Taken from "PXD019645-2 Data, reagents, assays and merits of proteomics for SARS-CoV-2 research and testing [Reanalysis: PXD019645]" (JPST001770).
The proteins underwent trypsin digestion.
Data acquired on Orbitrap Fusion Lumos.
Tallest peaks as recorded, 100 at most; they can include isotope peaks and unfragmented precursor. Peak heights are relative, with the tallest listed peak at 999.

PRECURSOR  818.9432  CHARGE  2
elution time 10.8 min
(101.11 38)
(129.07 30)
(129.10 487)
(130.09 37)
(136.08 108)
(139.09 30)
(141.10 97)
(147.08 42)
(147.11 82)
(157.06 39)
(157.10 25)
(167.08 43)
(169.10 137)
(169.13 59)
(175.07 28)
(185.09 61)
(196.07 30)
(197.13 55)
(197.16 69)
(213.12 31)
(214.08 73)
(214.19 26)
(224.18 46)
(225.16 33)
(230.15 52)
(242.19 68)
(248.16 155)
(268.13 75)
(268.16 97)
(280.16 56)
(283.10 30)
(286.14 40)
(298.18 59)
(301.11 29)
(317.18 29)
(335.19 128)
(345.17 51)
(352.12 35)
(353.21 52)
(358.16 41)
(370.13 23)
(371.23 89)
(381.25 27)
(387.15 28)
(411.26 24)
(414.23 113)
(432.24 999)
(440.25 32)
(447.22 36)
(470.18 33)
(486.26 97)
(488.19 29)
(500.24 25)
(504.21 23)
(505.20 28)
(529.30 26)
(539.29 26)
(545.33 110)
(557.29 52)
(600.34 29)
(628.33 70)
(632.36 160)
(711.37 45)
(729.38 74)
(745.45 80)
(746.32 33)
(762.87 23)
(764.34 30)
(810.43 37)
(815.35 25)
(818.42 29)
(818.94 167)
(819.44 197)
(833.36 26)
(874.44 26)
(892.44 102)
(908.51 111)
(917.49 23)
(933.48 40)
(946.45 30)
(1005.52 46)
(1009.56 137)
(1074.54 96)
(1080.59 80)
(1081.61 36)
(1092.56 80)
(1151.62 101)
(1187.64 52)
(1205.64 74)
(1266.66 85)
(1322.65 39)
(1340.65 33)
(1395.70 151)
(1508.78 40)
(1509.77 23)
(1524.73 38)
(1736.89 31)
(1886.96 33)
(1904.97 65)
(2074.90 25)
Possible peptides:
1. KLEDAATYLSLPSTK, very strong, 99%
Chemical formula: C73H121N17O25
Share of listed intensity explained: 72%
Assignments:
147.11: y1
248.16: y2
335.19: y3
432.24: y4
545.33: y5
632.36: y6
745.45: y7
908.51: y8
1009.56: y9
1080.59: y10
1151.62: y11
1266.66: y12
1395.70: y13
1508.78: y14
242.19: b2
371.23: b3
486.26: b4
557.29: b5
628.33: b6
729.38: b7
892.44: b8
1005.52: b9
1092.56: b10
1205.64: b11
129.10: y1-H2O
130.09: y1-NH3
230.15: y2-H2O
317.18: y3-H2O
414.23: y4-H2O
224.18: b2-H2O
225.16: b2-NH3
353.21: b3-H2O
711.37: b7-H2O
874.44: b8-H2O
1074.54: b10-H2O
1187.64: b11-H2O
101.11: a1
214.19: a2
529.30: a5
600.34: a6
810.43: precursor-NH3(2+)
818.94: precursor(2+)
157.10: PS-CO internal
167.08: PS-H2O internal
185.09: PS internal
268.13: PST-H2O internal
280.16: SLP-H2O internal
286.14: PST internal
298.18: SLP internal
358.16: LED internal
387.15: EDAA internal
411.26: LSLP internal
136.08: imm. Y